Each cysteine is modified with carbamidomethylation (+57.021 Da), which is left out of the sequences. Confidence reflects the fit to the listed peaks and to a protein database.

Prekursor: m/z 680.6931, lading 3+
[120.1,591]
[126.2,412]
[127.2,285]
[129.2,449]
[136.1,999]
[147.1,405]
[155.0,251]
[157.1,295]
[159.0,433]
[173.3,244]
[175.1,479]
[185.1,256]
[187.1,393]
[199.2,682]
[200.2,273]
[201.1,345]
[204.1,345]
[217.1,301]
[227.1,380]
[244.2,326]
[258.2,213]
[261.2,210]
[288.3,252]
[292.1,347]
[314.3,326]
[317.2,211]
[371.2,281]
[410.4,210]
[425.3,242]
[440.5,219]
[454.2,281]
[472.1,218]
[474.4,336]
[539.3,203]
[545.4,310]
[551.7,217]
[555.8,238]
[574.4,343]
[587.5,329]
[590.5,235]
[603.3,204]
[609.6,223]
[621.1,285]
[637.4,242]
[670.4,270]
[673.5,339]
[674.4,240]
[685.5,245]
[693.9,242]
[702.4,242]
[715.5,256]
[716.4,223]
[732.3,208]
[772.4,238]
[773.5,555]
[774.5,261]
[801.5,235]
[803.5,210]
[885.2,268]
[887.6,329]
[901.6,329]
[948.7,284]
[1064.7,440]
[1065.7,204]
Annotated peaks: {"y(1) +K": 147.1, "y(2) +G": 204.1, "y(3) +I": 317.2, "y(5)^2 +GL": 244.2, "y(6) +S": 574.4, "y(7) +Q": 702.4, "y(8) +A": 773.5, "y(9) +Q": 901.6, "y(10) +Y": 1064.7, "b(2) +LL": 227.1, "y(1)-H2O": 129.2, "a(2)": 199.2, "imm(F)": 120.1, "imm(Y)": 136.1, "y(8) isotope": 774.5, "y(10) isotope": 1065.7}
Matches:
* LLETGSDFIYQAQSGLIGK: firm, 99%
Mass error: -0.0 ppm
Share of listed intensity explained: 34%
Bond coverage: 10 of 18
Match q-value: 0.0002
Stretches of unproven order: E3-I9, G15-L16

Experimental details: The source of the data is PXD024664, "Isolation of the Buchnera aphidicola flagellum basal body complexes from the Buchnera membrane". Derived from Buchnera aphidicola str. APS (Acyrthosiphon pisum). Buchnera cells isolated from pea aphids, lysed (lysozyme, EDTA, Triton, DNase), pH 10, 5000g spins, 30,000g pellet in TET buffer; SDS-PAGE bands excised; C18 nanoLC-MS/MS on Orbitrap Fusion, HCD; SEQUEST/Proteome Discoverer. Conditions of this sample: strain: APS (symbiont of Acyrthosiphon pisum); material: Buchnera cells isolated from pea aphids; host: Acyrthosiphon pisum line LSR1, 4th instar. Digestion: trypsin. The instrument was Orbitrap Fusion. The fragment scans are low resolution (about ±0.5 m/z).